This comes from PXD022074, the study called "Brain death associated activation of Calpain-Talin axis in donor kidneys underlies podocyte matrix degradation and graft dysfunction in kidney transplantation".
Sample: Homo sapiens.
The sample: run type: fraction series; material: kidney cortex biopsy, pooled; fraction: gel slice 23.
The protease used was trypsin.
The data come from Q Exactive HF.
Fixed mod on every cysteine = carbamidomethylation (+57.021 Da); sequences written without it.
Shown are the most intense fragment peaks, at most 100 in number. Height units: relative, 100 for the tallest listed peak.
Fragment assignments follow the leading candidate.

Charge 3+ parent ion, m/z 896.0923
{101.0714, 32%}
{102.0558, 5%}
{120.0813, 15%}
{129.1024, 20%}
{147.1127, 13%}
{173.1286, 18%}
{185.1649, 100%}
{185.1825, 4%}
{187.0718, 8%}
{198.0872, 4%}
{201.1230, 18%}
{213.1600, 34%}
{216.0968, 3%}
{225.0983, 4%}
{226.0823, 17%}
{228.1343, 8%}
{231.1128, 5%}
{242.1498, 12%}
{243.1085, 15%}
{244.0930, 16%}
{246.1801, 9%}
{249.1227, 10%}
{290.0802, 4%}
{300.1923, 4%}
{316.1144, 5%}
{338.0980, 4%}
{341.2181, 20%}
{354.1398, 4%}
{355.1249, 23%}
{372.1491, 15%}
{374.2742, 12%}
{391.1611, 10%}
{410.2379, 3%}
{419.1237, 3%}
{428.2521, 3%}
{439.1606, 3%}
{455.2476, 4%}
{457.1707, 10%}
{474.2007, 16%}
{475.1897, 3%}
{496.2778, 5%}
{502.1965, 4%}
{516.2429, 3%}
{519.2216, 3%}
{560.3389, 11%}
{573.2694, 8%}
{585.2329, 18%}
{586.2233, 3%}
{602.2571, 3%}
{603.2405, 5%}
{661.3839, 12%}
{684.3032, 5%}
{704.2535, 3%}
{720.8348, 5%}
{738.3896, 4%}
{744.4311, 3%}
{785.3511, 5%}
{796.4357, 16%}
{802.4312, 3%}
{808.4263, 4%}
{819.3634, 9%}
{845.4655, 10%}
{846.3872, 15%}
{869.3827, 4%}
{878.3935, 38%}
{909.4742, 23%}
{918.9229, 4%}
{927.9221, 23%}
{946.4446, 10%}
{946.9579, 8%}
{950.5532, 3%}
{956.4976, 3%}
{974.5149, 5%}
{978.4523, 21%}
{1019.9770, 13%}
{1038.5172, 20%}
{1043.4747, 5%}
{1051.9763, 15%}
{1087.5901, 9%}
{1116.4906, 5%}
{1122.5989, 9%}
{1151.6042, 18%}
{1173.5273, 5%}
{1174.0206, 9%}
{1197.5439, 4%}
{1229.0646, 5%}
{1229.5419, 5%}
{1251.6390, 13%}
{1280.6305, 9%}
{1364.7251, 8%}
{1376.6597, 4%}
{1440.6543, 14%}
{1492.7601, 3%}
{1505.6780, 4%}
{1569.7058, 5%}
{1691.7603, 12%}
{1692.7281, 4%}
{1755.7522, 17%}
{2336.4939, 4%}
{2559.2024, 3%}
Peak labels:
* 147.1127 = y(1)
* 246.1801 = y(2)
* 374.2742 = y(3)
* 560.3389 = y(5)
* 661.3839 = y(6)
* 808.4263 = y(7)
* 909.4742 = y(8)
* 455.2476 = y(8)++
* 1038.5172 = y(9)
* 1151.6042 = y(10)
* 1280.6305 = y(11)
* 1440.6543 = y(12)
* 720.8348 = y(12)++
* 1569.7058 = y(13)
* 785.3511 = y(13)++
* 1755.7522 = y(15)
* 878.3935 = y(15)++
* 927.9221 = y(16)++
* 978.4523 = y(17)++
* 1051.9763 = y(18)++
* 1116.4906 = y(19)++
* 1173.5273 = y(20)++
* 213.1600 = b(2)
* 341.2181 = b(3)
* 129.1024 = y(1)-H2O
* 845.4655 = y(8)-CH4SO
* 974.5149 = y(9)-CH4SO
* 1087.5901 = y(10)-CH4SO
* 1376.6597 = y(12)-CH4SO
* 846.3872 = y(15)-CH4SO++
* 869.3827 = y(15)-H2O++
* 918.9229 = y(16)-H2O++
* 946.4446 = y(17)-CH4SO++
* 1019.9770 = y(18)-CH4SO++
* 1043.4747 = y(18)-NH3++
* 1229.0646 = y(21)-NH3++
* 185.1649 = a(2)
* 173.1286 = internal-TV-CO
* 187.0718 = internal-GE
* 201.1230 = internal-TV
* 216.0968 = internal-NE-CO
* 226.0823 = internal-NE-H2O
* 231.1128 = internal-FT-H2O
* 242.1498 = internal-IQ
* 243.1085 = internal-QN
* 244.0930 = internal-NE
* 249.1227 = internal-FT
* 290.0802 = internal-EC
* 316.1144 = internal-GEE
* 354.1398 = internal-QNE-H2O
* 372.1491 = internal-QNE
* 391.1611 = internal-NEF
* 419.1237 = internal-EEC
* 519.2216 = internal-QNEF
* 101.0714 = immonium Q
* 102.0558 = immonium E
* 120.0813 = immonium F
* 1174.0206 = y(20)++ iso1
Assignment: VIQNEFTVGEECELETM[Oxidation]TGEKVK
How sure: 99%
Chemical formula: C113H184N28O43S2
Precursor mass error: +1.4 ppm
Matched intensity: 74%
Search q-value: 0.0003
Order not shown by the fragments: V1-I2, G9-E10, G19-E20